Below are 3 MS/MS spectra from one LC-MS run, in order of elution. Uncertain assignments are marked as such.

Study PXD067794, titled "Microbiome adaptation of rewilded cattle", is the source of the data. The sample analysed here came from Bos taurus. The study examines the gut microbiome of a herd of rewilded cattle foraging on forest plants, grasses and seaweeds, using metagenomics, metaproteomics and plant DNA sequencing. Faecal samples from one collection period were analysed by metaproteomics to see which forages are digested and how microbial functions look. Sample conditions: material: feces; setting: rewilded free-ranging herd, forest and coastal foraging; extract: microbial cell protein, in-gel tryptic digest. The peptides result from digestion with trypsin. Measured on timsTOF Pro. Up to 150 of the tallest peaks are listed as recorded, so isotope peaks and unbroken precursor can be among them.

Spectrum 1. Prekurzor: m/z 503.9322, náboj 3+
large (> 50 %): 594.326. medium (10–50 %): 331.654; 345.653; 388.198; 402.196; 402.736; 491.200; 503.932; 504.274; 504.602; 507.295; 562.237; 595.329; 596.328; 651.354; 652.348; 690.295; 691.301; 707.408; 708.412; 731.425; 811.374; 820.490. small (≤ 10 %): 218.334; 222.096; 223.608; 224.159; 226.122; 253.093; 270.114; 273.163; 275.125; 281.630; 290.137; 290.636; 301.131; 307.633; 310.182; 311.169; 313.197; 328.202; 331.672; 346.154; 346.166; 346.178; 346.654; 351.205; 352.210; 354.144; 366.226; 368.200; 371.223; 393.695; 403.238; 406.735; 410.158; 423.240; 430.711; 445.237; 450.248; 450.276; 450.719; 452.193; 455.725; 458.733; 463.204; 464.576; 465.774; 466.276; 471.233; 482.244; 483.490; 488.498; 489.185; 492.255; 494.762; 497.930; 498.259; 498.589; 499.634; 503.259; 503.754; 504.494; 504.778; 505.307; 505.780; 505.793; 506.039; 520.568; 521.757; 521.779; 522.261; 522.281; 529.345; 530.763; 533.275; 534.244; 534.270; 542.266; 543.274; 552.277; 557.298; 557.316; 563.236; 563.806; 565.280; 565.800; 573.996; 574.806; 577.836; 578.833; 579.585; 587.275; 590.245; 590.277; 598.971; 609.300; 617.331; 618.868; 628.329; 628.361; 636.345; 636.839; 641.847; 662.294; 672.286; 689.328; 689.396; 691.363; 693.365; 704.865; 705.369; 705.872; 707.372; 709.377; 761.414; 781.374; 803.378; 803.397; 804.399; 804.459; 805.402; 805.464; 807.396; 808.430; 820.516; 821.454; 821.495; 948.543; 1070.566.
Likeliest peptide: THDHAQLLSGVGFK
Estimated probability: 99%
Theoretical neutral mass: 1508.7736 Da; Neutral mass: 1508.775 Da; Order not fixed by the main ion series: G12-K14
Identified fragments: 351.21 y_3, 450.28 y_4, 507.30 y_5, 594.33 y_6, 707.41 y_7, 820.49 y_8, 948.54 y_9, 578.83 y_11++, 636.35 y_12++, 704.87 y_13++, 354.14 b_3, 491.20 b_4, 562.24 b_5, 690.30 b_6, 345.65 b_6++, 803.38 b_7, 402.20 b_7++, 458.73 b_8++, 530.76 b_10++, 689.40 y_7-H2O, 465.77 y_9-H2O++, 672.29 b_6-H2O, 521.76 b_10-H2O++, 463.20 a_4, 534.24 a_5, 497.93 parent-H2O+++, 498.26 parent-NH3+++, 503.93 parent+++, 253.09 int(HD), 450.25 int(HAQL), 452.19 int(DHAQ), 346.15 b_6++ isotope, 346.65 b_6++ 2nd isotope, 466.28 y_9-H2O++ isotope, 498.59 parent-NH3+++ isotope, 522.26 b_10-H2O++ isotope, 563.24 b_5 isotope, 595.33 y_6 isotope, 596.33 y_6 2nd isotope, 691.30 b_6 isotope, 705.37 y_13++ isotope, 705.87 y_13++ 2nd isotope, 708.41 y_7 isotope, 821.50 y_8 isotope

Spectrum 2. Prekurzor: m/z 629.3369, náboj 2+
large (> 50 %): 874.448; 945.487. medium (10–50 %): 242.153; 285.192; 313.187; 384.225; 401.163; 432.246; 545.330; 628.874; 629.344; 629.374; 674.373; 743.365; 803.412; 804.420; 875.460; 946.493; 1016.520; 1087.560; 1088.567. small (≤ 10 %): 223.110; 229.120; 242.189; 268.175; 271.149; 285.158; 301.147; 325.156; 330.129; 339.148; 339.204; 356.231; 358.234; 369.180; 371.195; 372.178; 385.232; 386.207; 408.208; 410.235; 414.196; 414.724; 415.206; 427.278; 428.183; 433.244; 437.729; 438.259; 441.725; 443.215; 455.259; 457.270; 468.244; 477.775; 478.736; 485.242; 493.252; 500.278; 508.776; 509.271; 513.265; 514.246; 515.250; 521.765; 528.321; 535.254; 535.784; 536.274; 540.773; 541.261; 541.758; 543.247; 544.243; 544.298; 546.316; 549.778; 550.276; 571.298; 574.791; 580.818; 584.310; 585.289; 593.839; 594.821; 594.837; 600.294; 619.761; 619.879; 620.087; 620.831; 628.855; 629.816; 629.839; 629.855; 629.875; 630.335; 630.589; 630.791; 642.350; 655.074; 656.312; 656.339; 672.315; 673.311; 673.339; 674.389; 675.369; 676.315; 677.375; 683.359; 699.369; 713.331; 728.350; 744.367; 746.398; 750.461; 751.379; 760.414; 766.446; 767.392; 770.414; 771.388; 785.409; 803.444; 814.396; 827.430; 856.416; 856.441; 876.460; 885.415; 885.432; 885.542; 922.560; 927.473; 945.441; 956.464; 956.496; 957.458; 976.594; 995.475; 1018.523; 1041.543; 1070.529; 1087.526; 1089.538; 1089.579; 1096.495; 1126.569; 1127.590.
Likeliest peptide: QLAAEEERRR
Estimated probability: 75%
Neutral mass: 1256.659 Da
Identified fragments: 874.45 y_6, 437.73 y_6++, 945.49 y_7, 1016.52 y_8, 242.15 b_2, 313.19 b_3, 384.23 b_4, 513.27 b_5, 856.44 y_6-H2O, 927.47 y_7-H2O, 285.19 a_3, 356.23 a_4, 620.83 parent-NH3++, 330.13 int(AEE), 571.30 int(EERR), 385.23 b_4 isotope, 946.49 y_7 isotope

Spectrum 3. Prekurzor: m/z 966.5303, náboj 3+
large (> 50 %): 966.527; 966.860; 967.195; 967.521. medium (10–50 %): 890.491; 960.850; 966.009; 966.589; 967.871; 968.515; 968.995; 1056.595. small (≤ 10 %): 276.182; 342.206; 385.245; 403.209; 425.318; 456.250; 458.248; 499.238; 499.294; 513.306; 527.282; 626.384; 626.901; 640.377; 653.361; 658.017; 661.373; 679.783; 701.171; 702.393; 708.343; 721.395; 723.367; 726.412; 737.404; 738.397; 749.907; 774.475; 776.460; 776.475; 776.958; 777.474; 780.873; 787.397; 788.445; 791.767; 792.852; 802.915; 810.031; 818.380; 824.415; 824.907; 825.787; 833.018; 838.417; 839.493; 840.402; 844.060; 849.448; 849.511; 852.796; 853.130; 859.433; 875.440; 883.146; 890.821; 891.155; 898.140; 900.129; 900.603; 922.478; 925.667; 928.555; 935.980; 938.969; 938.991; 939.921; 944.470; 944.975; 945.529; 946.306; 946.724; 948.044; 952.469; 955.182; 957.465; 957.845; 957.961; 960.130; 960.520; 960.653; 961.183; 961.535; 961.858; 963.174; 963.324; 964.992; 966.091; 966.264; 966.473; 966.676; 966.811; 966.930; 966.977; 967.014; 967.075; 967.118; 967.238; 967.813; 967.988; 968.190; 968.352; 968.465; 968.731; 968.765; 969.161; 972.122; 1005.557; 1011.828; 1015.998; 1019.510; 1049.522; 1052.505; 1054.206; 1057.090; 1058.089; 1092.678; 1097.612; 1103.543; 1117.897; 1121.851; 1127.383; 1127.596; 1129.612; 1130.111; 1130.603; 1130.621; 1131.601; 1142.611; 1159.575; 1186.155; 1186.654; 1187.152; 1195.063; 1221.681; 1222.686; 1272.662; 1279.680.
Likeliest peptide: VELNALM[+15.9949]TDETISNVPILILGNKIDR
Estimated probability: 90%
Theoretical neutral mass: 2896.5580 Da; Neutral mass: 2896.569 Da; Order not fixed by the main ion series: V1-E2, E10-T11, S13-V15, P16-L18, G21-R26
Identified fragments: 702.39 y_6, 928.56 y_8, 626.38 y_11++, 776.48 y_14++, 833.02 y_15++, 948.04 y_17++, 1005.56 y_18++, 1129.61 y_20++, 1186.16 y_21++, 1221.68 y_22++, 852.80 y_23+++, 890.49 y_24+++, 342.21 b_3, 456.25 b_4, 527.28 b_5, 640.38 b_6, 787.40 b_7, 513.31 y_4-H2O, 1097.61 y_20-CH4SO++, 499.29 a_5, 960.52 parent-H2O+++, 966.53 parent+++, 853.13 y_23+++ isotope, 890.82 y_24+++ isotope, 891.16 y_24+++ 2nd isotope, 960.85 parent-H2O+++ isotope, 961.18 parent-H2O+++ 2nd isotope, 1130.11 y_20++ isotope, 1130.60 y_20++ 2nd isotope, 1130.62 y_20++ 2nd isotope, 1186.65 y_21++ isotope, 1187.15 y_21++ 2nd isotope